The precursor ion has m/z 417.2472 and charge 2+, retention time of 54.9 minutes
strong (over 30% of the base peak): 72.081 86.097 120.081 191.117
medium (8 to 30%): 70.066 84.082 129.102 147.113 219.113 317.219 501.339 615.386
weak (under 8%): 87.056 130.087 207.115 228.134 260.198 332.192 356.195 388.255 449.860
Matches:
#1 AFNLAGLK	0.99
Mass error: -1.0 ppm
Explained intensity: 79%
Bonds covered: 6 of 7
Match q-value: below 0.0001
Neutral mass: 832.480 Da
Explained peaks:
m/z 120.08: immonium F
m/z 191.12: a2
m/z 86.10: immonium L/I
m/z 615.39: y6
m/z 147.11: y1
m/z 129.10: y1-18
m/z 219.11: b2
m/z 84.08: immonium K-17
m/z 317.22: y3
m/z 501.34: y5
m/z 356.20: internal-NLAG
m/z 388.26: y4
m/z 87.06: immonium N
m/z 228.13: internal-NL
m/z 130.09: y1-17
m/z 260.20: y2

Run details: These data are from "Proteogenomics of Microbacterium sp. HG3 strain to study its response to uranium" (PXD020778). Origin (species): Microbacterium sp. Sample details: strain: HG3. Proteins were subjected to digestion with trypsin. Measured on Q Exactive HF.